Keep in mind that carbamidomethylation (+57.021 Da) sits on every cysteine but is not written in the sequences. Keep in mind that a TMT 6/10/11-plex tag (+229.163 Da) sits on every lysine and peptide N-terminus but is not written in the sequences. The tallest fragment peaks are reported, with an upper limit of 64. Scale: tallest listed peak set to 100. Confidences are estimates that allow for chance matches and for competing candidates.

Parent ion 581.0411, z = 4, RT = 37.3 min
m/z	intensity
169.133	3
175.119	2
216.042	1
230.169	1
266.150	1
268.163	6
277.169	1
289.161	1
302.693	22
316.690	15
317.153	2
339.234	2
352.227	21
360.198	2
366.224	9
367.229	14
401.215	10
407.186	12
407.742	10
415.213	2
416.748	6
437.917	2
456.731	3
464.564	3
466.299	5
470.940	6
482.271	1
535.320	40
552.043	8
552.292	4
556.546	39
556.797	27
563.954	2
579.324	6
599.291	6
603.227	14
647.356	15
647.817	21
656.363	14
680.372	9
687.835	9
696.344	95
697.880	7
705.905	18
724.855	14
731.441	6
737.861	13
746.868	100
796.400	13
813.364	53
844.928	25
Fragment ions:
175.119	y1
216.042	imm Y(ph)
230.169	tag ion
268.163	b3-H3PO4(2+)
289.161	y2
316.690	b4-H3PO4(2+)
317.153	b3(2+)
339.234	a1
360.198	y3
366.224	b5-H3PO4(2+)
367.229	b1
407.186	y6(2+)
415.213	b5(2+)
416.748	b6-H3PO4(2+)
456.731	b6-H2O(2+)
464.564	y11(3+)
466.299	b2
482.271	internal PREV
535.320	b3-H3PO4
556.546	p-H3PO4(4+)
556.797	p-H3PO4(4+)+i
579.324	internal PPREV
599.291	y9(2+)
603.227	y4
647.817	y10(2+)
687.835	y11-NH3(2+)
696.344	y11(2+)
705.905	b11-H3PO4(2+)
731.441	b5-H3PO4
737.861	y12-H2O(2+)
746.868	y12(2+)
796.400	y13(2+)
813.364	y6
844.928	y14(2+)
Plausible peptides:
1) HVS[Phospho]PVTPPREVPIY[Phospho]ANR 99%
Modifications: phosphorylation on S3 and phosphorylation on Y14; Formula: C95[13C]4H160N27[15N]O32P2; Mass error: +0.8 ppm; Matched intensity: 79%; Cleavages seen: 13 of 16; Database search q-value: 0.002; Protein: Disintegrin and metalloproteinase domain-containing protein 9 (ADAM9, Q13443); Residues: 756-772; Neutral mass: 2320.135 Da; Order taken from the database: R9-V11, P12-I13

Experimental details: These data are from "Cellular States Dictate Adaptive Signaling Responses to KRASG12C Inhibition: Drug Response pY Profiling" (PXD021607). The material is from Homo sapiens. The sample: material: KRAS G12C lung cancer cell lines; genotype: KRAS G12C; extract: phosphotyrosine peptide enrichment (anti-pY-1000 and IMAC). Digestion protease: trypsin. Acquisition was done on Q Exactive.